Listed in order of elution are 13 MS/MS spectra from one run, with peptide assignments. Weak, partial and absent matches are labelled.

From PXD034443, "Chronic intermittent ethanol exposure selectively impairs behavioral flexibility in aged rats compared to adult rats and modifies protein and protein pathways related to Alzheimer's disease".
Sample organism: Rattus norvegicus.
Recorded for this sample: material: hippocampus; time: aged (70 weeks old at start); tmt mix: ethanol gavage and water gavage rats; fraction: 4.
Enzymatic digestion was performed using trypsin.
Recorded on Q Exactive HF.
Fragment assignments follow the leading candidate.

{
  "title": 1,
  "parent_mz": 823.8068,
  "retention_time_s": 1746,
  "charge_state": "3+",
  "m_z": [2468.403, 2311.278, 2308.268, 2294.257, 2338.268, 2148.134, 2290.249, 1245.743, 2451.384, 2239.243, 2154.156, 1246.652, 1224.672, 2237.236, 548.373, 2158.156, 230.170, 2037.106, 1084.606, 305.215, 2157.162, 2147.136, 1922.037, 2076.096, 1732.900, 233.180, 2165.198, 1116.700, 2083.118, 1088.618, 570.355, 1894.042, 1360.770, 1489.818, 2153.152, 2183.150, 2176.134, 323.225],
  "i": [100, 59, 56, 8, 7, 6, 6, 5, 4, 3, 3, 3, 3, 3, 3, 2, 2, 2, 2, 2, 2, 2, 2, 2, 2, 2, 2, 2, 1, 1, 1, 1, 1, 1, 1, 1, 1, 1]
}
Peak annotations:
548.373 → y2
1245.743 → y5
1360.770 → y6
1489.818 → y7
1732.900 → y9
1224.672 → b5
1922.037 → b8
1894.042 → a8
305.215 → cleaved tag
Leading candidate: [+304.2071]-K[+304.2071]NEEDENK[+304.2071]PK[+304.2071] with a sodium ion in place of a proton (+21.982 Da); the site is not settled (prob. 0.40); or something else (prob. 0.60)

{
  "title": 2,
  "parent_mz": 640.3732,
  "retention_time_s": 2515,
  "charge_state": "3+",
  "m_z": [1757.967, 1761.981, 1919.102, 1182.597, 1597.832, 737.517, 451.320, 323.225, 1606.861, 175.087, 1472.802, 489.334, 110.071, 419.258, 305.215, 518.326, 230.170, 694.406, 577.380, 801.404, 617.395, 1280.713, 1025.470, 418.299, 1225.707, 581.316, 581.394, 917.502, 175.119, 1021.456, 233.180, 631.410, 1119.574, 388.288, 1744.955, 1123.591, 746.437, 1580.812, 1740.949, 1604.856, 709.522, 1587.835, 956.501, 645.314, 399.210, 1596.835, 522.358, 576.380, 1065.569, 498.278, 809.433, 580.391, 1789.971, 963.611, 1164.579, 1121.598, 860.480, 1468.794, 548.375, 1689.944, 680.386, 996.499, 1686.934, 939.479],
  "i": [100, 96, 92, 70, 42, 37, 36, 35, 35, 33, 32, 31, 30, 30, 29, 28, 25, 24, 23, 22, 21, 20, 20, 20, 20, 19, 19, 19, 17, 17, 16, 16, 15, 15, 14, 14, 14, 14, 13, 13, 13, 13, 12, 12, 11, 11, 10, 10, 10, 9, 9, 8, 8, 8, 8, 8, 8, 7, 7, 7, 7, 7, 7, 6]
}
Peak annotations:
451.320 → y1
694.406 → y3
809.433 → y4
956.501 → y5
1182.597 → y7
737.517 → b1
963.611 → b3
1225.707 → b5
1468.794 → b7
939.479 → y5-NH3
1164.579 → y7-H2O
709.522 → a1
1919.102 → precursor
305.215 → cleaved tag
Leading candidate: [+304.2071]-K[+304.2071]PEFDNEK[+304.2071] (prob. 0.99)
Mods: a TMTpro tag on the N-terminus, a TMTpro tag on K1 and a TMTpro tag on K8; Explained intensity: 27%; Species: Rattus norvegicus; Residues whose order the peaks leave open: P2-E3, N6-E7

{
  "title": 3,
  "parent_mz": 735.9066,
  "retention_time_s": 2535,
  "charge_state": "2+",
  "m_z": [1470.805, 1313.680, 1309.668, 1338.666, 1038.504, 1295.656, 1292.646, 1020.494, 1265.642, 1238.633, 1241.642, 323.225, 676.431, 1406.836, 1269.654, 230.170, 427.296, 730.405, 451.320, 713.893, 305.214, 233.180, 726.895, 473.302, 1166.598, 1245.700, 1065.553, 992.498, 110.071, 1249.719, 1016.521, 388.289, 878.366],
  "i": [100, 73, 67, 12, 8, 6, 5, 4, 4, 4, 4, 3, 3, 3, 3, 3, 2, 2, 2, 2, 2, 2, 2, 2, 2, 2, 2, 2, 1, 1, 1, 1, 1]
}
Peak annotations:
451.320 → y1
1065.553 → y7
1020.494 → b7
992.498 → a7
726.895 → precursor-H2O++
1470.805 → precursor
305.214 → cleaved tag
Leading candidate: [+304.2071]-TTGASFEK[+304.2071] + a sodium ion in place of a proton (+21.982 Da) (site open) (prob. 0.35); or something else (prob. 0.65)

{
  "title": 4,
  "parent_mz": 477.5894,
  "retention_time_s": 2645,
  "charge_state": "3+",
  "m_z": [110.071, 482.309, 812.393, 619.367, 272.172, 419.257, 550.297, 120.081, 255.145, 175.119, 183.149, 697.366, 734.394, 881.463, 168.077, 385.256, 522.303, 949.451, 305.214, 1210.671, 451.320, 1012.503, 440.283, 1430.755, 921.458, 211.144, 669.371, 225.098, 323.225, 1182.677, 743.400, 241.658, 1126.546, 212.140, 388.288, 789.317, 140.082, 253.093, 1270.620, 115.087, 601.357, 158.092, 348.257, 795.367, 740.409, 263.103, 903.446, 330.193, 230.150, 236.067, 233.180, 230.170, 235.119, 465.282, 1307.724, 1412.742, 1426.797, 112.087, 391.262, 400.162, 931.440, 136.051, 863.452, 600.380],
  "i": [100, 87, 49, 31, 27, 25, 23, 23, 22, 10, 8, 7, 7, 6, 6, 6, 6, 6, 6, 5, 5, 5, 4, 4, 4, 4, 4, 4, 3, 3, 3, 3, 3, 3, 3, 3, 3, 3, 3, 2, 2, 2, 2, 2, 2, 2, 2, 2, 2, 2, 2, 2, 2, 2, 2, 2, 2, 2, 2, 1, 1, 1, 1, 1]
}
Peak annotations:
175.119 → y1
272.172 → y2
385.256 → y3
482.309 → y4
241.658 → y4++
619.367 → y5
734.394 → y6
881.463 → y7
1012.503 → y8
419.257 → b1
550.297 → b2
697.366 → b3
812.393 → b4
949.451 → b5
158.092 → y1-NH3
255.145 → y2-NH3
465.282 → y4-NH3
863.452 → y7-H2O
795.367 → b4-NH3
931.440 → b5-H2O
391.262 → a1
522.303 → a2
669.371 → a3
921.458 → a5
1430.755 → precursor
183.149 → PI-CO internal
211.144 → PI internal
225.098 → DH-CO internal
235.119 → HP internal
253.093 → DH internal
263.103 → FD internal
400.162 → FDH internal
110.071 → H immonium
112.087 → R-NH3 immonium
120.081 → F immonium
305.214 → cleaved tag
Leading candidate: [+304.2071]-NMFDHPIPR (prob. 0.99)
Mods: a TMTpro tag on the N-terminus; Explained intensity: 87%; Species: Rattus norvegicus; Residues whose order the peaks leave open: none

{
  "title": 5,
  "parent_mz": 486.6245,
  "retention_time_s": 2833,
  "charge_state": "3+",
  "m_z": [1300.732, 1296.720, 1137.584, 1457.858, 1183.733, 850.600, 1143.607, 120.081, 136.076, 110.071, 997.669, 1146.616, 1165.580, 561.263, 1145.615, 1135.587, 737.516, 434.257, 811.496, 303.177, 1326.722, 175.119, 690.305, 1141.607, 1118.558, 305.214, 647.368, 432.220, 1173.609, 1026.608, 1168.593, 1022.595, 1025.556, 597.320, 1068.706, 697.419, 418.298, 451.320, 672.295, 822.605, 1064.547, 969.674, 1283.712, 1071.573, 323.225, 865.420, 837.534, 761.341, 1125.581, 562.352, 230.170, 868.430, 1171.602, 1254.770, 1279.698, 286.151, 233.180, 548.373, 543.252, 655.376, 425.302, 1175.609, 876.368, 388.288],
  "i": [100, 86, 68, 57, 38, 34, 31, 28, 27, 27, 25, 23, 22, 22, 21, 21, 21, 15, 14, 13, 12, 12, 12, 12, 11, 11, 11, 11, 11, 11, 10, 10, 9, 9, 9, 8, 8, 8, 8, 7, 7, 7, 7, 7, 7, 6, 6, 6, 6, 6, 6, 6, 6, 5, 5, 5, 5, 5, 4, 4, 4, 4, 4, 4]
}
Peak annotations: no assignments
Leading candidate: no reliable match

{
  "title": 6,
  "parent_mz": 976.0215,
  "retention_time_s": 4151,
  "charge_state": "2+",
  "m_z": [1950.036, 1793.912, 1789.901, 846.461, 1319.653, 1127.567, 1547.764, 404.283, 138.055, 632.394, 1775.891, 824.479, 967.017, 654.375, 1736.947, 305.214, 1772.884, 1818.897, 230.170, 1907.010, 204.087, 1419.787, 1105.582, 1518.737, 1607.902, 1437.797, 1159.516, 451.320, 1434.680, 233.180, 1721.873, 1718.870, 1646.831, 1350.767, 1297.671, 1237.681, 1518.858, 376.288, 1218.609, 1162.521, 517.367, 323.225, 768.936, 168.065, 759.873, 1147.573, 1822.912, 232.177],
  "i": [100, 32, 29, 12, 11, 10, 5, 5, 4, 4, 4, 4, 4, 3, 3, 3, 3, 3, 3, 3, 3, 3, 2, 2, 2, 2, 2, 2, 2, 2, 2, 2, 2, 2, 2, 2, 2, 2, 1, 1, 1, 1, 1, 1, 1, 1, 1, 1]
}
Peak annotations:
451.320 → y1
824.479 → y5
1147.573 → y7
1218.609 → y8
1319.653 → y9
1434.680 → y10
1547.764 → y11
404.283 → b1
517.367 → b2
632.394 → b3
1127.567 → b7
376.288 → a1
967.017 → precursor-H2O++
305.214 → cleaved tag
Leading candidate: [+304.2071]-VLDTAWDGTQSK[+304.2071], carrying a sodium ion in place of a proton (+21.982 Da) at an undetermined site (prob. 0.90)
Species: Rattus norvegicus

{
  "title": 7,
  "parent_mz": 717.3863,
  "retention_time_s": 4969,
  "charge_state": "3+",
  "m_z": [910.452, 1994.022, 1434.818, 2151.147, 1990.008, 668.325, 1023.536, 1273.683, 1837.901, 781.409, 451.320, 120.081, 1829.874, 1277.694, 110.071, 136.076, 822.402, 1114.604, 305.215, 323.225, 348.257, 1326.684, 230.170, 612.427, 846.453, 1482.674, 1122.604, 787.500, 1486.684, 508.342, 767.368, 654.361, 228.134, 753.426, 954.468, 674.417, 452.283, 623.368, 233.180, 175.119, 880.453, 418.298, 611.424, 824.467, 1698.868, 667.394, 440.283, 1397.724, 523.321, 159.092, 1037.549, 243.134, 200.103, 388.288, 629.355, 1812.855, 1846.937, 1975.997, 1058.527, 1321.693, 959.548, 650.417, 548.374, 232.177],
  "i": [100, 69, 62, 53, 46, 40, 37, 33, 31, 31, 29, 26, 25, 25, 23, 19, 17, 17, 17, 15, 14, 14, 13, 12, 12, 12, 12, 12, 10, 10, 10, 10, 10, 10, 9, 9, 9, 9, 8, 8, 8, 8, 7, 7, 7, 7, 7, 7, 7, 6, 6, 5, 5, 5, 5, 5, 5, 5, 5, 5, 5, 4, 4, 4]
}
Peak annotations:
451.320 → y1
508.342 → y2
623.368 → y3
1326.684 → y9
1397.724 → y10
1698.868 → y13
452.283 → b1
523.321 → b2
654.361 → b3
753.426 → b4
824.467 → b5
1058.527 → b7
120.081 → F immonium
305.215 → cleaved tag
Leading candidate: [+304.2071]-FAMVAPDVQIEDGK[+304.2071] + a sodium ion in place of a proton (+21.982 Da) (site open) (prob. 0.40); or something else (prob. 0.60)

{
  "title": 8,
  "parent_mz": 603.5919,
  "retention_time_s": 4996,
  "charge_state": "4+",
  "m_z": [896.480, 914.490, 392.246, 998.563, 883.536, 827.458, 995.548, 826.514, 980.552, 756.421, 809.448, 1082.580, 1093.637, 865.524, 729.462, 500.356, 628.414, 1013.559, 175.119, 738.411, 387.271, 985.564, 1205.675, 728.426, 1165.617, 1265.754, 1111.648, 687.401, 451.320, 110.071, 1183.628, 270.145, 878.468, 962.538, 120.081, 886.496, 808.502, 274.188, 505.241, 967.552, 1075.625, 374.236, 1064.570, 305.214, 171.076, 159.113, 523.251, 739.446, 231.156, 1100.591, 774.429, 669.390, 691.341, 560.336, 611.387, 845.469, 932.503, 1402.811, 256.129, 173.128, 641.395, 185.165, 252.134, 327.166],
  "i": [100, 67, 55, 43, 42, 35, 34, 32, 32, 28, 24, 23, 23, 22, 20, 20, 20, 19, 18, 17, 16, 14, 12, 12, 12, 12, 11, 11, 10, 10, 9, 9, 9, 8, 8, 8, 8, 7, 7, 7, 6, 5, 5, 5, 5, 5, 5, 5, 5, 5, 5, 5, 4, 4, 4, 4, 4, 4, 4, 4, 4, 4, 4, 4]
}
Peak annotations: no assignments
Leading candidate: no peptide assigned

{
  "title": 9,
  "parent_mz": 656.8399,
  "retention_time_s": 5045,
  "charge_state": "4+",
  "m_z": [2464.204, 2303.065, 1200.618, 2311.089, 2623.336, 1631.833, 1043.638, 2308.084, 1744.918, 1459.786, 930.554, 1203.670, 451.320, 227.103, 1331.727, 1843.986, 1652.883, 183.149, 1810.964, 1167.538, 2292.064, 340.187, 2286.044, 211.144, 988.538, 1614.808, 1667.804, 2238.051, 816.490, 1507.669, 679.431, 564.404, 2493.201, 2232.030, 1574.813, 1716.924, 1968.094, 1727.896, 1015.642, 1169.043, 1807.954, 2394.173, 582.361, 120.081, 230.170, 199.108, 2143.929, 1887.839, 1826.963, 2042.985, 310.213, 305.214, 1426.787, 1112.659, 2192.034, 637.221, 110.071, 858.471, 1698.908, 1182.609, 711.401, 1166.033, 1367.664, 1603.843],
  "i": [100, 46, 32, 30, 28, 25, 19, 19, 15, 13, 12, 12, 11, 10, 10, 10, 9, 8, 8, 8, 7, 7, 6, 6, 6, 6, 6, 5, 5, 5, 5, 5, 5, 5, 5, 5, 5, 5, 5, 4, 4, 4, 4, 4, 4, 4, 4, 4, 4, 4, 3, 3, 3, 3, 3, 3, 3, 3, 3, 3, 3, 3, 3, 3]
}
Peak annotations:
451.320 → y1
582.361 → y2
711.401 → y3
858.471 → y4
1367.664 → y8
1887.839 → y12
1667.804 → b8
2042.985 → b11
120.081 → F immonium
305.214 → cleaved tag
Leading candidate: [+304.2071]-K[+304.2071]MEMEMEQVFEMK[+304.2071] with a sodium ion in place of a proton (+21.982 Da); the site is not settled (prob. 0.40); or something else (prob. 0.60)

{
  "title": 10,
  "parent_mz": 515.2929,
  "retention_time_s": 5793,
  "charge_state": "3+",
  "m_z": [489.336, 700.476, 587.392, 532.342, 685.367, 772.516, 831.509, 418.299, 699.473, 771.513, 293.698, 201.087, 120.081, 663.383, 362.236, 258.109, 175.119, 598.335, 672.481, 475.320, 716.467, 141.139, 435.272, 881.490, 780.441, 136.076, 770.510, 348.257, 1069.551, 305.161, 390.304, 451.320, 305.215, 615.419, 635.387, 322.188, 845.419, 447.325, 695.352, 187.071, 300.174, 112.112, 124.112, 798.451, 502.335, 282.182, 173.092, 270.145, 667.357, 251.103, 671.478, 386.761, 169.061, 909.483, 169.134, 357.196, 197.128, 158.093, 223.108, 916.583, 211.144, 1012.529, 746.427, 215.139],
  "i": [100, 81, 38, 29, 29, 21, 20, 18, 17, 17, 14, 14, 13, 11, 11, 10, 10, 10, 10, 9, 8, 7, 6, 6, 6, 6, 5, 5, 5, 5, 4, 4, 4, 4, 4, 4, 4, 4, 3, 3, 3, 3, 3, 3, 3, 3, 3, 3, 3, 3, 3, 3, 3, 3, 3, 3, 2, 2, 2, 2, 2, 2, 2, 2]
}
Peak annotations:
175.119 → y1
322.188 → y2
435.272 → y3
598.335 → y4
685.367 → y5
798.451 → y6
881.490 → y7
1012.529 → y8
1069.551 → y9
362.236 → b1
475.320 → b2
532.342 → b3
663.383 → b4
158.093 → y1-NH3
305.161 → y2-NH3
667.357 → y5-H2O
780.441 → y6-H2O
447.325 → a2
635.387 → a4
120.081 → F immonium
136.076 → Y immonium
305.215 → cleaved tag
Leading candidate: [+304.2071]-GLGMT[-18.0106]LSYLFR (prob. 0.90)
Mods: a TMTpro tag on the N-terminus and dehydration on T5; Explained intensity: 28%; Species: Rattus norvegicus; Residues whose order the peaks leave open: none

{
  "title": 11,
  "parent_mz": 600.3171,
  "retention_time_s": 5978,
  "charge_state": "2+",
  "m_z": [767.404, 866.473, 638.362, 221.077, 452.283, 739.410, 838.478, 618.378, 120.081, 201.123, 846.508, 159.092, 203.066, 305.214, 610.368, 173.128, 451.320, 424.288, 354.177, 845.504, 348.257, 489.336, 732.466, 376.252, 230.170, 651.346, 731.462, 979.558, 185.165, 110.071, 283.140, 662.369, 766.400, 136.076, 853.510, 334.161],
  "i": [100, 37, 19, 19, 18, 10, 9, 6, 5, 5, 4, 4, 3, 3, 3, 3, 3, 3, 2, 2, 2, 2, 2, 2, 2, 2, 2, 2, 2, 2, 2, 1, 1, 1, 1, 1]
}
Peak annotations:
221.077 → y2
334.161 → y3
452.283 → b1
638.362 → b2
767.404 → b3
866.473 → b4
979.558 → b5
203.066 → y2-H2O
424.288 → a1
610.368 → a2
739.410 → a3
838.478 → a4
173.128 → IS-CO internal
201.123 → IS internal
120.081 → F immonium
159.092 → W immonium
305.214 → cleaved tag
Leading candidate: [+304.2071]-FWEVISD (prob. 0.95)
Mods: a TMTpro tag on the N-terminus; Explained intensity: 85%; Residues whose order the peaks leave open: S6-D7

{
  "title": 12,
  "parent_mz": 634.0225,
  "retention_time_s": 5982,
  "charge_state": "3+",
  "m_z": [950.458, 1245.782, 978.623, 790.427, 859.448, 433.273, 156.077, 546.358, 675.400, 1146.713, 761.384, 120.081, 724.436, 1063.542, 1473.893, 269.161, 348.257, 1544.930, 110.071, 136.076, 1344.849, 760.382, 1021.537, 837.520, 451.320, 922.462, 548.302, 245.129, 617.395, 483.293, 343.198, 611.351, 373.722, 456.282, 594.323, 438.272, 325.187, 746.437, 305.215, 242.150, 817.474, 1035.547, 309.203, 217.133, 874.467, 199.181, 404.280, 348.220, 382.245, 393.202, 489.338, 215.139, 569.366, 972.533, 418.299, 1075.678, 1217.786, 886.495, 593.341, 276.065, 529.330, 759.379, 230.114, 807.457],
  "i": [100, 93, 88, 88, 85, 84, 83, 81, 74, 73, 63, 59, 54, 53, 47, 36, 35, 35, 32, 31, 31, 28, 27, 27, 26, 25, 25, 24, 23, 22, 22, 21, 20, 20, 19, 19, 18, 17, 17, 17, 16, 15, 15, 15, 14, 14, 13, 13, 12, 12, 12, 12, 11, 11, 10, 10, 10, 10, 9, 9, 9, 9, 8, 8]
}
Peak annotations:
156.077 → y1
269.161 → y2
382.245 → y3
483.293 → y4
242.150 → y4++
611.351 → y5
724.436 → y6
837.520 → y7
433.273 → b1
546.358 → b2
675.400 → b3
790.427 → b4
950.458 → b5
1063.542 → b6
593.341 → y5-H2O
594.323 → y5-NH3
529.330 → b2-NH3
922.462 → a5
1035.547 → a6
215.139 → TL internal
230.114 → QT internal
276.065 → DC[+57.0215] internal
325.187 → LQT-H2O internal
343.198 → LQT internal
456.282 → ILQT internal
110.071 → H immonium
305.215 → cleaved tag
Leading candidate: [+304.2071]-QLEDC[+57.0215]LILQTLLH (prob. 0.99)
Mods: a TMTpro tag on the N-terminus and carbamidomethylation on C5; Explained intensity: 48%; Residues whose order the peaks leave open: none

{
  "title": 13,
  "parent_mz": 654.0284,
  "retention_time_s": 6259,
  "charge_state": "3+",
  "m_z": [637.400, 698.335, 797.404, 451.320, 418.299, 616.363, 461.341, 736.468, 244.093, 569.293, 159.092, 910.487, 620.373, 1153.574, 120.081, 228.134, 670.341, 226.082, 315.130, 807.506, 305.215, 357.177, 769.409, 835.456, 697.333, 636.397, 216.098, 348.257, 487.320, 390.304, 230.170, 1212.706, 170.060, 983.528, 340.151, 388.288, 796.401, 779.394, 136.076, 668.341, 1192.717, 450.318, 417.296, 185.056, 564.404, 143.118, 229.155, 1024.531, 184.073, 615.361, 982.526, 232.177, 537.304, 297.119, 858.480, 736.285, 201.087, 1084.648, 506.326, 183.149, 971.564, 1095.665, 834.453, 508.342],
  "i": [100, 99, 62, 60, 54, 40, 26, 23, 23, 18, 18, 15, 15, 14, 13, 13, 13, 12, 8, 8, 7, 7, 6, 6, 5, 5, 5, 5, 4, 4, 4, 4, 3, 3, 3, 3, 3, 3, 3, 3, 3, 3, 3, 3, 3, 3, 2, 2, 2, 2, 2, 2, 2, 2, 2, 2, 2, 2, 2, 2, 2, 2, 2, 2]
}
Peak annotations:
451.320 → y1
637.400 → y2
736.468 → y3
807.506 → y4
418.299 → b1
569.293 → b2
698.335 → b3
797.404 → b4
910.487 → b5
1024.531 → b6
1153.574 → b7
620.373 → y2-NH3
779.394 → b4-H2O
390.304 → a1
670.341 → a3
769.409 → a4
201.087 → EA internal
216.098 → NE-CO internal
226.082 → NE-H2O internal
228.134 → IN internal
244.093 → NE internal
297.119 → NEA-H2O internal
315.130 → NEA internal
357.177 → INE internal
159.092 → W immonium
305.215 → cleaved tag
Leading candidate: [+304.2071]-IC[+47.9847]EVINEAVWK[+304.2071] (prob. 0.90)
Mods: a TMTpro tag on the N-terminus, trioxidation on C2 and a TMTpro tag on K11; Explained intensity: 77%; Species: Rattus norvegicus; Residues whose order the peaks leave open: none